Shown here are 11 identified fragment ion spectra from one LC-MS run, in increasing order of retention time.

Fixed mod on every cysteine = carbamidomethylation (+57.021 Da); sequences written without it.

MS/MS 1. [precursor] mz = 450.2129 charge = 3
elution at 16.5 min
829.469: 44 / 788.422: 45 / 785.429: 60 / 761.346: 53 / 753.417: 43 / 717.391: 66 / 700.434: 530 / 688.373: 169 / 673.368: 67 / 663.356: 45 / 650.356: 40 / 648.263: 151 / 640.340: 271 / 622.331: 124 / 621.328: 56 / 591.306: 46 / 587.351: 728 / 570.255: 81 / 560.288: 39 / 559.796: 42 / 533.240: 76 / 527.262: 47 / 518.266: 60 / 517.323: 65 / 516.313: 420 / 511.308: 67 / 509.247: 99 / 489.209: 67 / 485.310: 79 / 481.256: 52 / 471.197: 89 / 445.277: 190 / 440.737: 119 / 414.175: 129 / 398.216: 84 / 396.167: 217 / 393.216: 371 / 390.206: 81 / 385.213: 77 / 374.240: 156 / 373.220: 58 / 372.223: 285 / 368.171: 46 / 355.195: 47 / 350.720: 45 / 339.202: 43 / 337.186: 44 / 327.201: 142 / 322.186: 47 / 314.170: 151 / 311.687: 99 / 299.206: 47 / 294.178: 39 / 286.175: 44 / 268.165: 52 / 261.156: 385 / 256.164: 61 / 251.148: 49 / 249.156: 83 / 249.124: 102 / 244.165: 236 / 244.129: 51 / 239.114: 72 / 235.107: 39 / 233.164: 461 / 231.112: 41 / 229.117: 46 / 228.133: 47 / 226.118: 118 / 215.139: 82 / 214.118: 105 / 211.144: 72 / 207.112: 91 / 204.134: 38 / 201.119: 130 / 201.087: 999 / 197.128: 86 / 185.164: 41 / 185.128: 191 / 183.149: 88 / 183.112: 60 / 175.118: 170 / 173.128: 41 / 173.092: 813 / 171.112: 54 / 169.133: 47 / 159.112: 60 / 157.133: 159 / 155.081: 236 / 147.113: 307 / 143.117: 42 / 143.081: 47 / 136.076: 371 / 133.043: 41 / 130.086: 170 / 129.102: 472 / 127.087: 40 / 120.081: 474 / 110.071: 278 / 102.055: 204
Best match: HTYSVIDCEPK - good, 90%
Molecular formula: C58H89N15O20S; Monoisotopic mass: 1347.6129 Da; Error: +2.9 ppm; Matched intensity: 19%; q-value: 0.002; Order not fixed by the main ion series: H1-T2, Y3-S4, C8-E9
Identified fragments:
m/z 147.113: y1
m/z 244.165: y2
m/z 533.240: y4
m/z 648.263: y5
m/z 761.346: y6
m/z 239.114: b2
m/z 489.209: b4
m/z 129.102: y1-H2O
m/z 130.086: y1-NH3
m/z 355.195: y3-H2O
m/z 471.197: b4-H2O
m/z 102.055: immonium E
m/z 110.071: immonium H
m/z 133.043: immonium C(cam)
m/z 136.076: immonium Y
Probably co-isolated: AEIAAALNK/2 at m/z 450.76, with b2 201.087, y2 261.156, b3 314.170, y3 374.240, y4 445.277, y5 516.313, y6 587.351, y7 700.434

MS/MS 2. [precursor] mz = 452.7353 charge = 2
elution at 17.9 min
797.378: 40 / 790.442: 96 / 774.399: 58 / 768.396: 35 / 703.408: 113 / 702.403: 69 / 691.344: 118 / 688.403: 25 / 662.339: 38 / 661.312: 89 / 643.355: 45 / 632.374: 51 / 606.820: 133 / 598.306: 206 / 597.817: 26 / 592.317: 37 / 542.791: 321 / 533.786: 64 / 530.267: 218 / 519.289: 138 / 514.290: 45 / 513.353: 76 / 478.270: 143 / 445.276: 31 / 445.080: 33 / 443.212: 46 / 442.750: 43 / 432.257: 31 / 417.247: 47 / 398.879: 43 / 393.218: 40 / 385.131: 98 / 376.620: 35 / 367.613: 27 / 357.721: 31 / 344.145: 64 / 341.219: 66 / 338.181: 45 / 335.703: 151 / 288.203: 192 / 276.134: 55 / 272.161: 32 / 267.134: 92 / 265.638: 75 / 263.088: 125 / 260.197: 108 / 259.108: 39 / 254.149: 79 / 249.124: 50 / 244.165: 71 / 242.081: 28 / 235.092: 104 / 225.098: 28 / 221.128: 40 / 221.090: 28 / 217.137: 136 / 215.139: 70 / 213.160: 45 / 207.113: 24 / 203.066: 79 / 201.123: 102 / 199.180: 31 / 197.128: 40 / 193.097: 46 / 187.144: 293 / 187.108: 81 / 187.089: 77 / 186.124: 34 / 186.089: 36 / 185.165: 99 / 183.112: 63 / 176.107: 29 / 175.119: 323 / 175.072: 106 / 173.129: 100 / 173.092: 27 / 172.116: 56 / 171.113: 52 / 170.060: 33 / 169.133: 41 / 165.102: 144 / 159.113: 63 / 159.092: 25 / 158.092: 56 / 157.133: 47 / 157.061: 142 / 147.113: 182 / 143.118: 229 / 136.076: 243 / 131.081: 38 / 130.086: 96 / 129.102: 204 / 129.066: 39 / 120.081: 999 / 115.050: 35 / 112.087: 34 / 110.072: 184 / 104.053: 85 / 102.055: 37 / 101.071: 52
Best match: SDDDLVIK - good, 90%
Molecular formula: C38H65N9O16; Monoisotopic mass: 903.4549 Da; Error: +1.2 ppm; Matched intensity: 9%; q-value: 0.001; Protein: Methylthioribose kinase (MTK, Q9C6D2); Residues: 33-40; Order not fixed by the main ion series: S1-D2, D3-V6
Identified fragments:
m/z 147.113: y1
m/z 260.197: y2
m/z 702.403: y6
m/z 203.066: b2
m/z 129.102: y1-H2O
m/z 130.086: y1-NH3
m/z 175.072: a2

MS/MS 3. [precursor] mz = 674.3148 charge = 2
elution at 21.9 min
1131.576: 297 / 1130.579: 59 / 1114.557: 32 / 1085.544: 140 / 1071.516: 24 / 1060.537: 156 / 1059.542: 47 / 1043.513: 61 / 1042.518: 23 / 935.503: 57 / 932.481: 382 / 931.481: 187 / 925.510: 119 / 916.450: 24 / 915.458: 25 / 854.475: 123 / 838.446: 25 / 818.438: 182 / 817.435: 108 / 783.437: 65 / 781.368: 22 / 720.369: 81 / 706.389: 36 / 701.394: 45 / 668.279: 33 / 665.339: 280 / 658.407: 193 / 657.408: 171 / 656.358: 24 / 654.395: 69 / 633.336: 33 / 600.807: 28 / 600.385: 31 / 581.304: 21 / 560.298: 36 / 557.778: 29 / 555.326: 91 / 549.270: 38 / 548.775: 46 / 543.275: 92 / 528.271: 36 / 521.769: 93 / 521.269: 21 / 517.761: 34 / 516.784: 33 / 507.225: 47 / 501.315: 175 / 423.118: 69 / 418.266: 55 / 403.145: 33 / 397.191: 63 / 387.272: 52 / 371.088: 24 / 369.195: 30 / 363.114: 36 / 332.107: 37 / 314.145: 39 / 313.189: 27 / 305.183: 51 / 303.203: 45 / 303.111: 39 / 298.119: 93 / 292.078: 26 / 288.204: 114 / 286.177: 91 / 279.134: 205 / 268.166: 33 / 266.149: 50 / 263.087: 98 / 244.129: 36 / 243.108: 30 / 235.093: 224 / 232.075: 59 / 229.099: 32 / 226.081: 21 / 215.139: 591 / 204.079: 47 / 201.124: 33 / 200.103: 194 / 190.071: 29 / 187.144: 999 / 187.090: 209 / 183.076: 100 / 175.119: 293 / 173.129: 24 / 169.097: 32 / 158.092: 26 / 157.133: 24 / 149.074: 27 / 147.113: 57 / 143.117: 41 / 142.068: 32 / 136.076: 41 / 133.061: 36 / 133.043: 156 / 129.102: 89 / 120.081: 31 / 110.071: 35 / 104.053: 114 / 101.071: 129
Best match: MMCAAEVHLGTK - firm, 99%
Molecular formula: C55H94N16O17S3; Monoisotopic mass: 1346.6145 Da; Error: +0.4 ppm; Matched intensity: 18%; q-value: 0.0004; Order not fixed by the main ion series: G10-T11
Identified fragments:
m/z 147.113: y1
m/z 305.183: y3
m/z 418.266: y4
m/z 555.326: y5
m/z 654.395: y6
m/z 783.437: y7
m/z 854.475: y8
m/z 925.510: y9
m/z 1085.544: y10
m/z 543.275: y10 2+
m/z 263.087: b2
m/z 423.118: b3
m/z 129.102: y1-H2O
m/z 235.093: a2
m/z 104.053: immonium M
m/z 110.071: immonium H
m/z 133.043: immonium C(cam)
Probably co-isolated: TLAQNCGVNVIR/2 at m/z 672.86, with y1 175.119, b2 215.139, b3 286.177, y2 288.204, y3 387.272, y4 501.315, y5 600.385, y6 657.408, y7 817.435, y8 931.481, y9 1059.542, y10 1130.579

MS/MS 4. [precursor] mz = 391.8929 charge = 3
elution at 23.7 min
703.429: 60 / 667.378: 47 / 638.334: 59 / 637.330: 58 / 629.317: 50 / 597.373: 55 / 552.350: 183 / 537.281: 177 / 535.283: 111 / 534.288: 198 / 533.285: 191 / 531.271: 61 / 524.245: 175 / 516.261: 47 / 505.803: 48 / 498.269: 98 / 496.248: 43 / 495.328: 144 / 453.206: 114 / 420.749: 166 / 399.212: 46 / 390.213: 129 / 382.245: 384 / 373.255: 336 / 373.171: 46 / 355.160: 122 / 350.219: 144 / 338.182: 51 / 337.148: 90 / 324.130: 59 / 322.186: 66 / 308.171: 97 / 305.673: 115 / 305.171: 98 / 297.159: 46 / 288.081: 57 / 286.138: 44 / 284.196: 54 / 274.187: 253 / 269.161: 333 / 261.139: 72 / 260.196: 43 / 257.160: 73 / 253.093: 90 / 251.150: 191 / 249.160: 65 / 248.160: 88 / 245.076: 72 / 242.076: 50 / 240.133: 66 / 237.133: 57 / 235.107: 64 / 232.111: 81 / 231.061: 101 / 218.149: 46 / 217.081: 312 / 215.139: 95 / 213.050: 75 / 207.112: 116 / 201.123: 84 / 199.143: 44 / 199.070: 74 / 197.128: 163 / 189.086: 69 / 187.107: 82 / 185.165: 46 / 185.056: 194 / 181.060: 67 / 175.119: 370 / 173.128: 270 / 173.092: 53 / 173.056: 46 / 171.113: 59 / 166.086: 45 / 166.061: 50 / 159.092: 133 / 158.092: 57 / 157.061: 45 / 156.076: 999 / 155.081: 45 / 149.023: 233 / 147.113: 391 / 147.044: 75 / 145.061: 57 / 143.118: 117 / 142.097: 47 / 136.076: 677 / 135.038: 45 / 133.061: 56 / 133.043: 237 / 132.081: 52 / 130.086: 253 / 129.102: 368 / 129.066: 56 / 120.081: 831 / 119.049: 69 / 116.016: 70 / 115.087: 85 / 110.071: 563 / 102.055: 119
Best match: YAVHALASITK - firm, 99%
Molecular formula: C54H88N14O15; Monoisotopic mass: 1172.6554 Da; Error: +1.3 ppm; Matched intensity: 20%; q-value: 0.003; Order not fixed by the main ion series: A5-I9
Identified fragments:
m/z 147.113: y1
m/z 248.160: y2
m/z 703.429: y7
m/z 420.749: y8 2+
m/z 505.803: y10 2+
m/z 235.107: b2
m/z 129.102: y1-H2O
m/z 130.086: y1-NH3
m/z 207.112: a2
m/z 110.071: immonium H
m/z 136.076: immonium Y
Probably co-isolated: SLHDALCVVR/3 at m/z 390.54, with y1 175.119, b2 201.123, y2 274.187, b3 338.182, y3 373.255, b4 453.206, b5 524.245, y4 533.285, b6 637.330

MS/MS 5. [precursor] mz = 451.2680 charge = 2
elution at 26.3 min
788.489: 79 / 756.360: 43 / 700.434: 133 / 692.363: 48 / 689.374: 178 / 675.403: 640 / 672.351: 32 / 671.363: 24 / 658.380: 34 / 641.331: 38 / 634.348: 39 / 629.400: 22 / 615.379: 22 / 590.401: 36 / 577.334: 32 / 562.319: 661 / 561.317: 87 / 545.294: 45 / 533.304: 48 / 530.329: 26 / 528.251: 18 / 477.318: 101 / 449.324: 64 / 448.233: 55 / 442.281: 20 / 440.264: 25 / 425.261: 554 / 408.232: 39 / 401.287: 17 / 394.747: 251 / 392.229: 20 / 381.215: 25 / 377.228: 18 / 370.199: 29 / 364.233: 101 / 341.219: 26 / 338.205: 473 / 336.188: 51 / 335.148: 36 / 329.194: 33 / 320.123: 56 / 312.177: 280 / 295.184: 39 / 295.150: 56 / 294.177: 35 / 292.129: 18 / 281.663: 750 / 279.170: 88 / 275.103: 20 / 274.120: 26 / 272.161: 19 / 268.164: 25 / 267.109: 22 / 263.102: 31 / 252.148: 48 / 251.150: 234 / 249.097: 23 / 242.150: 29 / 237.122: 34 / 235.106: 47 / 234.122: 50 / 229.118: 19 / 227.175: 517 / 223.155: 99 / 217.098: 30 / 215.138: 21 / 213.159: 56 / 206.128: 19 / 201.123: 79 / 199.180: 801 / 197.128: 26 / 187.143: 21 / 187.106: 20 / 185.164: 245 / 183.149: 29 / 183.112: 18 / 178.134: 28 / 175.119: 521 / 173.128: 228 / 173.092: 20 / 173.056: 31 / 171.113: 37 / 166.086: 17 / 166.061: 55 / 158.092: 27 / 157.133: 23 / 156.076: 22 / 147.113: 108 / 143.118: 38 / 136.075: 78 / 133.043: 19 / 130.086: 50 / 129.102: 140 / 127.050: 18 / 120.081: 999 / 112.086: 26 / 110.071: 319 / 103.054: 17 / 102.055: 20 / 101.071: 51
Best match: VIQILCR - good, 90%
Molecular formula: C39H72N12O10S; Monoisotopic mass: 900.5215 Da; Error: -0.1 ppm; Matched intensity: 12%; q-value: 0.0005; Order not fixed by the main ion series: V1-I2
Identified fragments:
m/z 175.119: y1
m/z 335.148: y2
m/z 448.233: y3
m/z 561.317: y4
m/z 689.374: y5
m/z 213.159: b2
m/z 341.219: b3
m/z 158.092: y1-NH3
m/z 672.351: y5-NH3
m/z 185.164: a2
m/z 101.071: immonium Q
m/z 112.086: immonium R-NH3
m/z 133.043: immonium C(cam)

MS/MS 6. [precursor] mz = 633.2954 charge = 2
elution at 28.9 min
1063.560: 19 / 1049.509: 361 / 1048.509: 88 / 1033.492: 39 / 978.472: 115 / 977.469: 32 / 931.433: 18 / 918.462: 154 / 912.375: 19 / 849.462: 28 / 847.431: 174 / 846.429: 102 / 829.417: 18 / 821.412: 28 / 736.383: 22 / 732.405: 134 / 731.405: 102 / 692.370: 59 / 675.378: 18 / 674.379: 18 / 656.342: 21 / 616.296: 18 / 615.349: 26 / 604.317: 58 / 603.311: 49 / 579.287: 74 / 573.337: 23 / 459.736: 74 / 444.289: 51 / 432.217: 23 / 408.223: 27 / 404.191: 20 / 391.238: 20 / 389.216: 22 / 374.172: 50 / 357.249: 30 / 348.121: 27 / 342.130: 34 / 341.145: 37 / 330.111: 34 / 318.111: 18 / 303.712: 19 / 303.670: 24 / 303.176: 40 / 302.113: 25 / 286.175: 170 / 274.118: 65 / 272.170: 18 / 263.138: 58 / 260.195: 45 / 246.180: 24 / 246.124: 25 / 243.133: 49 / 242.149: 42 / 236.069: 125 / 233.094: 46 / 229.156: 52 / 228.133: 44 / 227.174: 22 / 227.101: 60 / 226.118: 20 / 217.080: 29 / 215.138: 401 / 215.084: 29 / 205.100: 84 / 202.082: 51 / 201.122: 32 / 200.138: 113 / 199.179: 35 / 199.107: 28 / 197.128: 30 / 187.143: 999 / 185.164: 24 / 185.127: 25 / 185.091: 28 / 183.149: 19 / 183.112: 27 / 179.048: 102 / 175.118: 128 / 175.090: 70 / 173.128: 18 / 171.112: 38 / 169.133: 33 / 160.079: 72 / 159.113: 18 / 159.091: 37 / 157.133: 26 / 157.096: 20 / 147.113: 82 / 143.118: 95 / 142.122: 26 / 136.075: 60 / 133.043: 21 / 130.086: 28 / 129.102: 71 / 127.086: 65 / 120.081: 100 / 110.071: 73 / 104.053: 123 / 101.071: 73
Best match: MTDPEIFEQR - firm, 99%
Molecular formula: C54H84N14O19S; Monoisotopic mass: 1264.5758 Da; Error: +0.4 ppm; Matched intensity: 17%; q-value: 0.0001; Order not fixed by the main ion series: M1-T2
Identified fragments:
m/z 175.118: y1
m/z 303.176: y2
m/z 432.217: y3
m/z 579.287: y4
m/z 692.370: y5
m/z 821.412: y6
m/z 918.462: y7
m/z 459.736: y7 2+
m/z 1033.492: y8
m/z 233.094: b2
m/z 348.121: b3
m/z 215.084: b2-H2O
m/z 330.111: b3-H2O
m/z 205.100: a2
m/z 101.071: immonium Q
m/z 104.053: immonium M
m/z 120.081: immonium F

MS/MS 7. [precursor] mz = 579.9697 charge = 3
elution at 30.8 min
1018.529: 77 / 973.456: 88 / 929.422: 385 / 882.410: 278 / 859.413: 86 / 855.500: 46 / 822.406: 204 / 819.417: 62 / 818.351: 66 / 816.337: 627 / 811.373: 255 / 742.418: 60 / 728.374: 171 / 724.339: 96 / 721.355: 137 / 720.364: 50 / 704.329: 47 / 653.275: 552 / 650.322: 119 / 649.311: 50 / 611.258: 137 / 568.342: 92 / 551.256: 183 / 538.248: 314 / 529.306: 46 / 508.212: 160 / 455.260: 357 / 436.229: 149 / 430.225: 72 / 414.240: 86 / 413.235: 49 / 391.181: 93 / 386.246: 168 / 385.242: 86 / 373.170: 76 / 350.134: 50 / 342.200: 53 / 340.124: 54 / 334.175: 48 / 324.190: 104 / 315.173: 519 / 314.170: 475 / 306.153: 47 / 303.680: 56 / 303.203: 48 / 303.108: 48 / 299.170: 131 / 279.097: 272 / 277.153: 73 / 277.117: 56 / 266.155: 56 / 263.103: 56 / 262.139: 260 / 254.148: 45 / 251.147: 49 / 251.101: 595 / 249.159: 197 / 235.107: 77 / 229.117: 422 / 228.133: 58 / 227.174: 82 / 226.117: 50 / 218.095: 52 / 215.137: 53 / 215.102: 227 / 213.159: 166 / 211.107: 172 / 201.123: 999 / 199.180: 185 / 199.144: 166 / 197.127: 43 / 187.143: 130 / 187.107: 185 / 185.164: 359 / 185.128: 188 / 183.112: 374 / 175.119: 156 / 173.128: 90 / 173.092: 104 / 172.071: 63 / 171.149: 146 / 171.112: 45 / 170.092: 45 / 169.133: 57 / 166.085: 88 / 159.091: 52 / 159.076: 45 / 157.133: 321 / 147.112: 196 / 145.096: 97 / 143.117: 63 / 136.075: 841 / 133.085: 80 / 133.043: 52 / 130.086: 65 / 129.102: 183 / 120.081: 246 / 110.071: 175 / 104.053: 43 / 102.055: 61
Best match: VLPAHSDPVTAVDFNR - good, 90%
Molecular formula: C77H120N22O24; Monoisotopic mass: 1736.8846 Da; Error: +1.5 ppm; Matched intensity: 13%; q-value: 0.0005; Order not fixed by the main ion series: V1-L2, P3-D7, P8-V9, F14-N15
Identified fragments:
m/z 175.119: y1
m/z 436.229: y3
m/z 551.256: y4
m/z 650.322: y5
m/z 721.355: y6
m/z 822.406: y7
m/z 1018.529: y9
m/z 213.159: b2
m/z 720.364: b7
m/z 704.329: y6-NH3
m/z 185.164: a2
m/z 110.071: immonium H
m/z 120.081: immonium F
Probably co-isolated: EVLYDFEDK/2 at m/z 579.27, with y1 147.112, b2 229.117, y2 262.139, b3 342.200, y3 391.181, y4 538.248, y5 653.275, y6 816.337, y7 929.422

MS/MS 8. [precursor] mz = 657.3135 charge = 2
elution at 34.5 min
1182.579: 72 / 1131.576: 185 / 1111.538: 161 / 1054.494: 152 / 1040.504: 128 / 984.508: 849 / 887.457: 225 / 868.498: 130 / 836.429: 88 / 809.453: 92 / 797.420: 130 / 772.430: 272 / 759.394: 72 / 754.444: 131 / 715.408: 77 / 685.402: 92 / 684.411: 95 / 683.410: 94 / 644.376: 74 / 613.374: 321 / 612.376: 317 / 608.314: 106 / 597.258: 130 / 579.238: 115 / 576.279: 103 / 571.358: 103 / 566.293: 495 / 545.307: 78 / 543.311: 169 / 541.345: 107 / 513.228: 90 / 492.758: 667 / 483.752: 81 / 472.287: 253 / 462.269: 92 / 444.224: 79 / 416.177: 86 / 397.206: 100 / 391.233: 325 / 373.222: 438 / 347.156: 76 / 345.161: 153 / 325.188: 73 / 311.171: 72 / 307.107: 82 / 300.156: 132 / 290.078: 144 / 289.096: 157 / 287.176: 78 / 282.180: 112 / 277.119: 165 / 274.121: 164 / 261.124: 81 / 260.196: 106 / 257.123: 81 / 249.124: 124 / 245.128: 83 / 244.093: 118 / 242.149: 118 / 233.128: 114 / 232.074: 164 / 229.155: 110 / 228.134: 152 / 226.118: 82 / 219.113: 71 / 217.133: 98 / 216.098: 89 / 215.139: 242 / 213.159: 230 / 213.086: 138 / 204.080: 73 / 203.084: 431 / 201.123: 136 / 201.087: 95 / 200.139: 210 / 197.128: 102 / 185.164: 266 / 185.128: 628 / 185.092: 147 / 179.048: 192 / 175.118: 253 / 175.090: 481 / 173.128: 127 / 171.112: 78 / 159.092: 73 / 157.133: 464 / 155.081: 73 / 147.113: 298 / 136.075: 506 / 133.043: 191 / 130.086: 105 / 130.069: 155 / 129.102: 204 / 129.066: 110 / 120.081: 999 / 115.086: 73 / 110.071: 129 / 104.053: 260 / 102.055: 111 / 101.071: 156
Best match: MAAGDASFTAPFK - firm, 99%
Molecular formula: C59H88N14O18S; Monoisotopic mass: 1312.6122 Da; Error: +0.2 ppm; Matched intensity: 25%; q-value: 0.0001; Order not fixed by the main ion series: G4-A6, S7-T9, P11-F12
Identified fragments:
m/z 147.113: y1
m/z 391.233: y3
m/z 462.269: y4
m/z 797.420: y7
m/z 1040.504: y10
m/z 1111.538: y11
m/z 1182.579: y12
m/z 203.084: b2
m/z 274.121: b3
m/z 129.102: y1-H2O
m/z 130.086: y1-NH3
m/z 373.222: y3-H2O
m/z 545.307: y5-H2O
m/z 175.090: a2
m/z 244.093: internal AGD
m/z 104.053: immonium M
m/z 120.081: immonium F

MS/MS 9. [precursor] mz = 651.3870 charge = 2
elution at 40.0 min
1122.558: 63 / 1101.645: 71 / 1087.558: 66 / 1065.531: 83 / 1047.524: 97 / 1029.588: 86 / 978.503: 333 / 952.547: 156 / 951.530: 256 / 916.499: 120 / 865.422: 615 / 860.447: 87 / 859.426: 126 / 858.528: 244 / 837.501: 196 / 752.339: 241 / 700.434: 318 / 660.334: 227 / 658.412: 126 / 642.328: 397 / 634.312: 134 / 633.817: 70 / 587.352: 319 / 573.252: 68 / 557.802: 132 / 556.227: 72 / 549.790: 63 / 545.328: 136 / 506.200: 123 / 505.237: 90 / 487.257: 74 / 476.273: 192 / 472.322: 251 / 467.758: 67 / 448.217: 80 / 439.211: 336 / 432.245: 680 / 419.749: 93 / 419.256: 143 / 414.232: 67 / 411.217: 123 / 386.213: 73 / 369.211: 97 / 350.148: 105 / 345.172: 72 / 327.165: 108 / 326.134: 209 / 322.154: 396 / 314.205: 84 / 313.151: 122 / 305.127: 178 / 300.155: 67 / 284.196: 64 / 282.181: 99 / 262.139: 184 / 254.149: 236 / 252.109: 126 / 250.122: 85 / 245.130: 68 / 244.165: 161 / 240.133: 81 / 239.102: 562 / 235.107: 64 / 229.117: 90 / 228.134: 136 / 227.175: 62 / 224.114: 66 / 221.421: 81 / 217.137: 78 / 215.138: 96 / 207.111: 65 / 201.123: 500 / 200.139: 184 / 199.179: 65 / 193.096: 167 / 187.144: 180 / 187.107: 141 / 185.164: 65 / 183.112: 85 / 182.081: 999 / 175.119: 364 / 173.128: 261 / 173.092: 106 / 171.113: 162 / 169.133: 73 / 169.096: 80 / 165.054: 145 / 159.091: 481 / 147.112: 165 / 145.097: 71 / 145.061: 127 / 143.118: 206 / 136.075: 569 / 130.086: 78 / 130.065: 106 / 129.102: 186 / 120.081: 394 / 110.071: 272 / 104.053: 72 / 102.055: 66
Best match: LSGSVSLIIPTSK - firm, 99%
Molecular formula: C58H104N14O19; Monoisotopic mass: 1300.7602 Da; Error: -0.6 ppm; Matched intensity: 16%; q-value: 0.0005; Order not fixed by the main ion series: L1-S2, G3-S4, S6-L7, P10-S12
Identified fragments:
m/z 147.112: y1
m/z 432.245: y4
m/z 545.328: y5
m/z 658.412: y6
m/z 858.528: y8
m/z 1101.645: y11
m/z 201.123: b2
m/z 345.172: b4
m/z 129.102: y1-H2O
m/z 130.086: y1-NH3
m/z 414.232: y4-H2O
m/z 183.112: b2-H2O
m/z 240.133: b3-H2O
m/z 327.165: b4-H2O
m/z 173.128: a2
Probably co-isolated: WYNHIDALLR/2 at m/z 650.84, with y1 175.119, b2 350.148, y4 472.322, y5 587.352, y6 700.434, y8 951.530

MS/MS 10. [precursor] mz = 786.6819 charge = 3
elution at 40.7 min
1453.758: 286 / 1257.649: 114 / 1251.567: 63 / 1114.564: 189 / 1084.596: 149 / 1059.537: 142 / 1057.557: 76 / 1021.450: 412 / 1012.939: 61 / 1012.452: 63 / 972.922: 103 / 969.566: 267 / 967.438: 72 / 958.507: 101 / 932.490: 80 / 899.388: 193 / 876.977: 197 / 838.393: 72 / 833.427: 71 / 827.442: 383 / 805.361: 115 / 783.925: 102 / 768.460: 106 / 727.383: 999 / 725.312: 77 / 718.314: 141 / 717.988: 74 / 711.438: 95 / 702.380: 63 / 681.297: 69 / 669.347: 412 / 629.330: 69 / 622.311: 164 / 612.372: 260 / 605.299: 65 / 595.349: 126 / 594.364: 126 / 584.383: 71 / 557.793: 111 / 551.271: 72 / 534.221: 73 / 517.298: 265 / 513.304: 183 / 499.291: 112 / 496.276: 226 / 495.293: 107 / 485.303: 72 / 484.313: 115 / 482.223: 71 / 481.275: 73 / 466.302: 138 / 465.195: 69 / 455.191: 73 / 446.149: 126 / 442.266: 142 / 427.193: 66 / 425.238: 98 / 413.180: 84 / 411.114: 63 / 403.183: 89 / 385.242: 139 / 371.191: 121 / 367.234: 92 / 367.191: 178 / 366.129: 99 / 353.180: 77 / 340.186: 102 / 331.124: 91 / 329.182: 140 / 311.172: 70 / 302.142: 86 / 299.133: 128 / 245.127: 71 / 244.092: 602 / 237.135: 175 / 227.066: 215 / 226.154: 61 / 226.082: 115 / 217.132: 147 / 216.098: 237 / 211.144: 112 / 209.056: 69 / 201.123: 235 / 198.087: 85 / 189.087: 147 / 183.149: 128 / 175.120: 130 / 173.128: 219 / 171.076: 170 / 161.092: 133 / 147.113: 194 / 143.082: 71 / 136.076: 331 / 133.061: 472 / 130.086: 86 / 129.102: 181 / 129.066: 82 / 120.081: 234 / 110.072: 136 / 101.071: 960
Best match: TSQPFGMTAGEHFELNEDGYK - firm, 99%
Molecular formula: C103H148N26O36S; Monoisotopic mass: 2357.0270 Da; Error: -1.3 ppm; Matched intensity: 27%; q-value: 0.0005; Order not fixed by the main ion series: T1-S2, G6-M7, T8-E11, H12-F13, N16-E17, G19-Y20
Identified fragments:
m/z 147.113: y1
m/z 367.191: y3
m/z 482.223: y4
m/z 725.312: y6
m/z 838.393: y7
m/z 967.438: y8
m/z 1251.567: y10
m/z 805.361: y14 2+
m/z 899.388: y16 2+
m/z 972.922: y17 2+
m/z 1021.450: y18 2+
m/z 189.087: b2
m/z 129.102: y1-H2O
m/z 130.086: y1-NH3
m/z 465.195: y4-NH3
m/z 1012.452: y18-H2O 2+
m/z 1012.939: y18-NH3 2+
m/z 171.076: b2-H2O
m/z 299.133: b3-H2O
m/z 161.092: a2
m/z 101.071: immonium Q
m/z 110.072: immonium H
m/z 120.081: immonium F
m/z 136.076: immonium Y

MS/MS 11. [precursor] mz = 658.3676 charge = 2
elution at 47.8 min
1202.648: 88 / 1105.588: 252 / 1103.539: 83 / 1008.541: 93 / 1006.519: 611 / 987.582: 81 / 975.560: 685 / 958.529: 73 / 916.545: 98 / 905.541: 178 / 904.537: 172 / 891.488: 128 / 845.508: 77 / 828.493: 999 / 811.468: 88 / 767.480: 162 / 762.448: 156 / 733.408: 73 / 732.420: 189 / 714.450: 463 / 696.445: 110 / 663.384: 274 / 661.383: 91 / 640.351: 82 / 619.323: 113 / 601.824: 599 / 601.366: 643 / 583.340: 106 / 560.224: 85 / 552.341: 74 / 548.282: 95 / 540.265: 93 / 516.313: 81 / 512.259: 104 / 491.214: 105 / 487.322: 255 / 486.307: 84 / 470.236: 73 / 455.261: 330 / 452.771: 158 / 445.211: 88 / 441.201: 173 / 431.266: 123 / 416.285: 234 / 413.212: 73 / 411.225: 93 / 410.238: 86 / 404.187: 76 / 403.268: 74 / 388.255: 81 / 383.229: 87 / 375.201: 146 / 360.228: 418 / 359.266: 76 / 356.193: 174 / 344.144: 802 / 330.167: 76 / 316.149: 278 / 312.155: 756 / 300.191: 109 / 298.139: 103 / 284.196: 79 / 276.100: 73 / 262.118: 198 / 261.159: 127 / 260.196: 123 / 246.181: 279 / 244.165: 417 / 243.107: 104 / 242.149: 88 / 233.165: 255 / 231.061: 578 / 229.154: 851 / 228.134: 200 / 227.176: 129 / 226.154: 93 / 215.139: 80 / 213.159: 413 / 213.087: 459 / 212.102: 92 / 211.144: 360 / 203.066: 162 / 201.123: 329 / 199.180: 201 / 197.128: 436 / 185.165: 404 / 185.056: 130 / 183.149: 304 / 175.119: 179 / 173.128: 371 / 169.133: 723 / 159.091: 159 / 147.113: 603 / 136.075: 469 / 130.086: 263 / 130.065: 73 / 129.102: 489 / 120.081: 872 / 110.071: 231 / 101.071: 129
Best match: IPVDEVFQQLK - firm, 99%
Molecular formula: C61H98N14O18; Monoisotopic mass: 1314.7184 Da; Error: +1.7 ppm; Matched intensity: 31%; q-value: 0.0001; Order not fixed by the main ion series: none
Identified fragments:
m/z 147.113: y1
m/z 260.196: y2
m/z 388.255: y3
m/z 516.313: y4
m/z 663.384: y5
m/z 762.448: y6
m/z 891.488: y7
m/z 1006.519: y8
m/z 1105.588: y9
m/z 1202.648: y10
m/z 601.824: y10 2+
m/z 211.144: b2
m/z 129.102: y1-H2O
m/z 130.086: y1-NH3
m/z 183.149: a2
m/z 312.155: internal PVD
m/z 344.144: internal VDE
m/z 375.201: internal VFQ
m/z 491.214: internal DEVF
m/z 540.265: internal PVDEV
m/z 101.071: immonium Q
m/z 120.081: immonium F

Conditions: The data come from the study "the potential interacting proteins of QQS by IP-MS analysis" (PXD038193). The sample is from Arabidopsis thaliana. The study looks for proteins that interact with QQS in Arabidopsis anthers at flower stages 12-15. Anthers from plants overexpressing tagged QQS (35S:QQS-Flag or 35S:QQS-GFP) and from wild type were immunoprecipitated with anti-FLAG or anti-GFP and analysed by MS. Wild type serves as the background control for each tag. Experimental condition: material: anthers; time: flower stage 12-15; genotype: QQS overexpression (35S:QQS-Flag); extract: anti-FLAG immunoprecipitation. Digestion: trypsin. Which instrument and fragmentation? LTQ and HCD.